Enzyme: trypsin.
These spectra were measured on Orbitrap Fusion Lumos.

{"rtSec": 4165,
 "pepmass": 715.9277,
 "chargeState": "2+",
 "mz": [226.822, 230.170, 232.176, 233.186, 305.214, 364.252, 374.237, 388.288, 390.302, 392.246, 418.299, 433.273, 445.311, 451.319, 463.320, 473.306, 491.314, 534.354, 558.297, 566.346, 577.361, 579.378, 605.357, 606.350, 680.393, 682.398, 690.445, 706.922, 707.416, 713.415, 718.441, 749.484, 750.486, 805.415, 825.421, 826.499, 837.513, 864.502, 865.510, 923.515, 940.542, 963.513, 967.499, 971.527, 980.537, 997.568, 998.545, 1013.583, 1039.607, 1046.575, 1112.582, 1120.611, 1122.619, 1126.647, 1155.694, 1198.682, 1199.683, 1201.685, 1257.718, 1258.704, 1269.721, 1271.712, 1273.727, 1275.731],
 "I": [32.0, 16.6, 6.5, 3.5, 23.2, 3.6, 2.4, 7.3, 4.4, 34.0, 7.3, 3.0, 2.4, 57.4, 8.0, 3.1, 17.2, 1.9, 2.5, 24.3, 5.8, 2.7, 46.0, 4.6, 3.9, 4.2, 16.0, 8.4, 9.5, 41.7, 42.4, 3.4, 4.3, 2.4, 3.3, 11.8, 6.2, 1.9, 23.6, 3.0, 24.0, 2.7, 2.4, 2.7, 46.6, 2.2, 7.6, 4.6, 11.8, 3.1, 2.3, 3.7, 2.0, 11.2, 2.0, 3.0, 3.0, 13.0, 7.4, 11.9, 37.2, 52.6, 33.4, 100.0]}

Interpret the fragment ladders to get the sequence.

The precursor appears at m/z 715.9277 with charge 2+; its neutral mass is 1429.841 Da.

We read the y series from the C-terminus, starting from water plus a proton (19.018):
y1 451.319: +432.301 = K(+304.21)
y2 566.346: +115.027 = D
y3 713.415: +147.069 = F
y4 826.499: +113.084 = L/I
y5 940.542: +114.043 = N
y6 1039.607: +99.065 = V
Final y -> MH+: 391.24 = S with the terminal +304.21

Series: b; read from: N-terminus; start: a proton (1.007):
b1 392.246: +391.239 = S with the terminal +304.21
b2 491.314: +99.068 = V
b3 605.357: +114.043 = N
b4 718.441: +113.084 = L/I
b5 865.510: +147.069 = F
b6 980.537: +115.027 = D
From the last b ion to the whole peptide (MH+, less water): 432.30 = K(+304.21)

The assignment is [TMTpro]-SVNIFDK[TMTpro], and calculation gives its mass as 1429.843 Da. Telling L from I takes more than these masses.

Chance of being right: 0.99
Interpreted peaks: 305.214: whole tag, 364.252: a1, 392.246: b1, 451.319: y1, 463.320: a2, 473.306: b2-H2O, 491.314: b2, 566.346: y2, 577.361: a3, 605.357: b3, 690.445: a4, 706.922: parent-H2O++, 707.416: parent-NH3++, 713.415: y3, 718.441: b4, 826.499: y4, 837.513: a5, 865.510: b5, 923.515: y5-NH3, 940.542: y5, 963.513: b6-NH3, 980.537: b6, 1039.607: y6